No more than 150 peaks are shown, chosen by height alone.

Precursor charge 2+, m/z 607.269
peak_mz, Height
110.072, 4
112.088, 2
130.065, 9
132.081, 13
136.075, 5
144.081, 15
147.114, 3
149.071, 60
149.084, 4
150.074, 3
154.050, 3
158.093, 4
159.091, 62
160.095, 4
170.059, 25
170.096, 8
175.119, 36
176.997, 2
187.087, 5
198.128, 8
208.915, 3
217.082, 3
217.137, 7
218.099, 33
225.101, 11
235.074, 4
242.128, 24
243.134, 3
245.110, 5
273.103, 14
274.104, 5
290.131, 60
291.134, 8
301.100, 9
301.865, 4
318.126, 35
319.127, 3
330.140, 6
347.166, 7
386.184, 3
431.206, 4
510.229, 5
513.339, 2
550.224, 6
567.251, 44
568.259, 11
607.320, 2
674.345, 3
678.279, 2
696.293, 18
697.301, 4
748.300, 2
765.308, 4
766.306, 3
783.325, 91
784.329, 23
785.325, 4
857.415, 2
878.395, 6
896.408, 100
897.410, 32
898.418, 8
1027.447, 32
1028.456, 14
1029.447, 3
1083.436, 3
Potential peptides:
#1 WMISEGYGDR [0.99]
Mods: none | Molecular formula: C53H76N14O17S | Calculated mass: 1212.5234 Da | Explained intensity: 68% | Bond coverage: 8 of 9 | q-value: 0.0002
Peaks accounted for: y1 +R = 175.119, y3 +GD = 347.166, y4 +Y = 510.229, y5 +G = 567.251, y6 +E = 696.293, y7 +S = 783.325, y8 +I = 896.408, y9 +M = 1027.447, b2 +WM = 318.126, b3 +I = 431.206, y1-NH3 = 158.093, y3-NH3 = 330.140, y5-NH3 = 550.224, y6-H2O = 678.279, y7-H2O = 765.308, y8-H2O = 878.395, a2 = 290.131, internal-SE = 217.082, internal-SEG = 274.104, imm R-NH3 = 112.088, imm Y = 136.075, imm W = 159.091, imm W M+1 = 160.095, a2 M+1 = 291.134, b2 M+1 = 319.127, y5 M+1 = 568.259, y6 M+1 = 697.301, y7-H2O M+1 = 766.306, y7 M+1 = 784.329, y8 M+1 = 897.410, y8 M+2 = 898.418, y9 M+1 = 1028.456

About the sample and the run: Digestion: trypsin. Instrument used: Q Exactive. Fragmentation used: HCD.